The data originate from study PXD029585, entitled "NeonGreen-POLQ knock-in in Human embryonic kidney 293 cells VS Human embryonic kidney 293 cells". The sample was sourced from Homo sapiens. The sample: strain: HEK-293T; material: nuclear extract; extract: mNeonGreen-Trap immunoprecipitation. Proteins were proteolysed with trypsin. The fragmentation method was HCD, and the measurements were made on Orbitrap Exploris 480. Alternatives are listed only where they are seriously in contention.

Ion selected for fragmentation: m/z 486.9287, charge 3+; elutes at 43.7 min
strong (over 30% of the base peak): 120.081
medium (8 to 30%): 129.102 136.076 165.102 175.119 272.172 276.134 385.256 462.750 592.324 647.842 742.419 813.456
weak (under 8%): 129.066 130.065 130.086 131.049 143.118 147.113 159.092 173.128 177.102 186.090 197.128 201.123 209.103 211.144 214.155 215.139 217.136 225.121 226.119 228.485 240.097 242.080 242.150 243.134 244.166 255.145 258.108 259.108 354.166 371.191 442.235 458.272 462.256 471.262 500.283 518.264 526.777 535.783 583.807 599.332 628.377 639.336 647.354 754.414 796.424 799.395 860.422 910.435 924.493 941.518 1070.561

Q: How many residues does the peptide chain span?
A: Number of residues: 12.

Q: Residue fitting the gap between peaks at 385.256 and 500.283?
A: Spacing 115.027 -> aspartate (D), residue mass 115.027.

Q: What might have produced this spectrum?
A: FQLEQANKDLPR - 99%

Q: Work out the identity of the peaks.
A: {"y1": 175.119, "y2": 272.172, "y3": 385.256, "y4": 500.283, "y5": 628.377, "y6": 742.419, "y7": 813.456, "y8": 941.518, "y8++": 471.262, "y9": 1070.561, "y9++": 535.783, "y10++": 592.324, "b2": 276.134, "b4": 518.264, "y2-NH3": 255.145, "y7-NH3": 796.424, "y8-NH3": 924.493, "y8-H2O++": 462.256, "y8-NH3++": 462.750, "y9-H2O++": 526.777, "y10-NH3++": 583.807, "y11-H2O++": 647.354, "y11-NH3++": 647.842, "b2-NH3": 259.108, "LP internal": 211.144, "QL-CO internal": 214.155, "LE-CO internal": 215.139, "LE-H2O internal": 225.121, "EQ-H2O internal": 240.097, "QL internal": 242.150, "LE internal": 243.134, "EQ internal": 258.108, "QLE internal": 371.191, "Imm-F": 120.081}